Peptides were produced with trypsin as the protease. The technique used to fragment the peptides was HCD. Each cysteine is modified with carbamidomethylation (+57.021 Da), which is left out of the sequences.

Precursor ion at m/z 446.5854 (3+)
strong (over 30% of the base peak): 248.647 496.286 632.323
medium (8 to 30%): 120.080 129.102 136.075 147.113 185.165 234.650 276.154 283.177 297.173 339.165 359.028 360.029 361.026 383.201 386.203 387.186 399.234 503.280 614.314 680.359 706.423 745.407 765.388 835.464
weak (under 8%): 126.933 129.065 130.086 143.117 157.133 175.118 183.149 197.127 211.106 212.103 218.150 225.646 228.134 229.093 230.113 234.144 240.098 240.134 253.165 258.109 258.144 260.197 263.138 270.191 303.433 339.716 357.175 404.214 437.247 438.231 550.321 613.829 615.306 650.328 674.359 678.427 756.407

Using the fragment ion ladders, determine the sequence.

Precursor (3+) at m/z 446.5854: neutral mass 1336.734 Da.

With water plus a proton (19.018) as the starting point, the y ladder from the C-terminus reads:
y1 147.113: +128.095 = K
y2 276.154: +129.041 = E
y3 404.214: +128.060 = Q
y4 503.280: +99.066 = V
y5 632.323: +129.043 = E
y6 745.407: +113.084 = L/I
Remainder from the last y ion to MH+: 592.33 = a stretch that the mass alone does not identify

We read the b series from the N-terminus, starting from a proton (1.007):
b2 270.191: +269.184 = maybe L/I + R; order not shown
b3 399.234: +129.043 = E
b4 496.286: +97.052 = P
b6 706.423: +210.137 = maybe L/I + P; order not shown
b7 835.464: +129.041 = E

From b 496.286, y 745.407 and the neutral mass: 97.06 = P

These singly charged ions give only part of the sequence: <269.184>EPPLEVQEK. I and L are not distinguished.

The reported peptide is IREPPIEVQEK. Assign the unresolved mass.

269.184 = IR (calculated 269.185)
The whole peptide comes to 1336.735 Da, against 1336.734 measured.

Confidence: near certain
Fragment ions:
129.102 → y1-H2O
130.086 → y1-NH3
147.113 → y1
228.134 → internal VQ
230.113 → internal QE-CO
240.098 → internal QE-H2O
240.134 → b4-NH3(2+)
248.647 → b4(2+)
253.165 → b2-NH3
258.109 → internal QE
258.144 → y2-H2O
270.191 → b2
276.154 → y2
297.173 → b5(2+)
339.165 → internal EVQ-H2O
357.175 → internal EVQ
383.201 → internal REP
386.203 → y3-H2O
387.186 → y3-NH3
399.234 → b3
404.214 → y3
496.286 → b4
503.280 → y4
614.314 → y5-H2O
632.323 → y5
678.427 → a6
706.423 → b6
745.407 → y6
835.464 → b7